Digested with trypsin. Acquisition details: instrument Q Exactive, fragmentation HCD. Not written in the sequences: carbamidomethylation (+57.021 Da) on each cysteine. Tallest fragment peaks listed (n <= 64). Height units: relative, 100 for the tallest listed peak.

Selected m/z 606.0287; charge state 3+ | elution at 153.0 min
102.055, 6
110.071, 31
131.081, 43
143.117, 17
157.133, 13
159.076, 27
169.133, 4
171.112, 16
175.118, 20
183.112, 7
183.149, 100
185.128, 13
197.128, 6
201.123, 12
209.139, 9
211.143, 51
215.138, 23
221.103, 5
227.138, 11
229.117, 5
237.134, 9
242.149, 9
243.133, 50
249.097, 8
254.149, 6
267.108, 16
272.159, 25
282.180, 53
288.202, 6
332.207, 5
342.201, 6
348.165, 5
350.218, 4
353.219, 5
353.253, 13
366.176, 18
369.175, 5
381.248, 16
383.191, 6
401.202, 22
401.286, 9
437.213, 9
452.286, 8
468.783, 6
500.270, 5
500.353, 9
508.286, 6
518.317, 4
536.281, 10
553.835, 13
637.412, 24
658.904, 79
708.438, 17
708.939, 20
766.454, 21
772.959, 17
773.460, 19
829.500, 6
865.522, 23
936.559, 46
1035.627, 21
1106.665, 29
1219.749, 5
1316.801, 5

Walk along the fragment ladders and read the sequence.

Converting the precursor at m/z 606.0287 (3+) to neutral mass gives 1815.064 Da.

The y series is read from the C-terminus and starts from water plus a proton (19.018):
y1 175.118: +156.100 = R
y2 288.202: +113.084 = L/I
y3 401.286: +113.084 = L/I
y4 500.353: +99.067 = V
y5 637.412: +137.059 = H
y6 766.454: +129.042 = E
y7 865.522: +99.068 = V
y8 936.559: +71.037 = A
y9 1035.627: +99.068 = V
y10 1106.665: +71.038 = A
y11 1219.749: +113.084 = L/I
y12 1316.801: +97.052 = P
Mass difference, last y ion to MH+: 499.27 = a gap, not read here

b ions in order from the N-terminus, measured from a proton (1.007):
b2 159.076: +158.069 = a gap consistent with A + S, or G + T
b3 272.159: +113.083 = L/I
b4 401.202: +129.043 = E
b5 500.270: +99.068 = V

Result: {158.069}LEVPLAVAVEHVLLR, incomplete where a mass is shown. L = Leu or Ile.

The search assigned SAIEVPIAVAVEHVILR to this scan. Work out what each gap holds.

SA accounts for the 158.069 gap (calc. 158.069).
Its calculated mass is 1815.062 Da, and the precursor gives 1815.064.

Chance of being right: 0.99
Matched peaks: E immonium at 102.055; H immonium at 110.071; a2 at 131.081; int AV-CO at 143.117; int AI-CO at 157.133; b2 at 159.076; int VP-CO at 169.133; int AV at 171.112; y1 at 175.118; int PI-CO at 183.149; int AI at 185.128; int VP at 197.128; int EV-CO at 201.123; int HV-CO at 209.139; int PI at 211.143; int IE-CO at 215.138; int EV at 229.117; int HV at 237.134; int AVA at 242.149; int IE at 243.133; int EH-H2O at 249.097; b3-H2O at 254.149; int EH at 267.108; b3 at 272.159; int PIA at 282.180; y2 at 288.202; int IEV at 342.201; int VEH-H2O at 348.165; int HVI at 350.218; int VEH at 366.176; int VPIA at 381.248; b4-H2O at 383.191; b4 at 401.202; y3 at 401.286; int AVEH at 437.213; int PIAVA at 452.286; y8^2+ at 468.783; b5 at 500.270; y4 at 500.353; y9^2+ at 518.317; y10^2+ at 553.835; y5 at 637.412; y12^2+ at 658.904; y13^2+ at 708.438; y13^2+ isotope at 708.939; y6 at 766.454; y14^2+ at 772.959; y14^2+ isotope at 773.460; y15^2+ at 829.500; y7 at 865.522; y8 at 936.559; y9 at 1035.627; y10 at 1106.665; y11 at 1219.749; y12 at 1316.801